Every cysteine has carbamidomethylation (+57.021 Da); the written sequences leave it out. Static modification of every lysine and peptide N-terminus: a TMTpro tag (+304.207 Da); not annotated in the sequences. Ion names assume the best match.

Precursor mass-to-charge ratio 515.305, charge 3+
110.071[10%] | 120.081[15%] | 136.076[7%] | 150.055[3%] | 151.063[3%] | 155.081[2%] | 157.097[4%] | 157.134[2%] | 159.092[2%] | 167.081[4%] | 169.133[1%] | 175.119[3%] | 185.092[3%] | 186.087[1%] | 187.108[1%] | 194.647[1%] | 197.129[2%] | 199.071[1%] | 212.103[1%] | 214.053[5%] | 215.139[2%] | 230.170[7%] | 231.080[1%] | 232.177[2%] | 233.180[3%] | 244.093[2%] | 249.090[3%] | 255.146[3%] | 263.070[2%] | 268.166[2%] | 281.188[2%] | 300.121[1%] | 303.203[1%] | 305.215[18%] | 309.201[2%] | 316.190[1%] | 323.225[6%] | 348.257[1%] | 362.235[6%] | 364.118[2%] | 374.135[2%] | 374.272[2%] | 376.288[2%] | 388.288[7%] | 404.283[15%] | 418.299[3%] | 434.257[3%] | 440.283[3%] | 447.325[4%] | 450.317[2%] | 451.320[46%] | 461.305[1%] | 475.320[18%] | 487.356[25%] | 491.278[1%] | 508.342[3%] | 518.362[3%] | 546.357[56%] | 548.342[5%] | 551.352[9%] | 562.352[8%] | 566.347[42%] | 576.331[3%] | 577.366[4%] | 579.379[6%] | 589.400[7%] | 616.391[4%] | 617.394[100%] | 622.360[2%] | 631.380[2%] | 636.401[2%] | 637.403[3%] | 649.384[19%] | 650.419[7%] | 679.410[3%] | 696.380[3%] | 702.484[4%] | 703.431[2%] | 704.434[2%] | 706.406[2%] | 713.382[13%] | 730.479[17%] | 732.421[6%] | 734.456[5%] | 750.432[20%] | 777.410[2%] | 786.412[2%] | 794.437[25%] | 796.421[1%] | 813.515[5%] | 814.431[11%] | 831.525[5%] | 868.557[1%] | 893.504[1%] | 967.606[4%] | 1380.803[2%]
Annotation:
y1 +K	451.320
y2 +D	566.347
y3 +M[Oxidation]	713.382
y4 +T	814.431
b1 +G	362.235
b2 +L	475.320
b3 +A	546.357
b4 +A	617.394
b5 +I	730.479
b6 +T	831.525
y2-H2O	548.342
y3-CH4SO	649.384
y4-CH4SO	750.432
y4-H2O	796.421
b6-H2O	813.515
a2	447.325
a3	518.362
a4	589.400
a5	702.484
int(IT-H2O)	197.129
int(IT)	215.139
int(TM[Oxidation]-H2O)	231.080
int(TM[Oxidation])	249.090
int(M[Oxidation]D)	263.070
int(TM[Oxidation]D)	364.118
whole tag	305.215
Rank 1: GLAAITM[Oxidation]DK [99%]
Modifications: oxidation on M7 | Theoretical neutral mass: 1542.8937 Da | Bond coverage: 8 of 8 | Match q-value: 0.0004 | Protein: Vacuolar protein sorting 13 homolog C (Vps13c, A0A8I5ZMR7)

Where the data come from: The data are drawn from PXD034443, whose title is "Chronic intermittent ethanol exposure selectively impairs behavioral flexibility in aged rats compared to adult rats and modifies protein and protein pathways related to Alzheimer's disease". The analysed material came from Rattus norvegicus. Cleavage enzyme: trypsin. Acquisition was done on Q Exactive HF.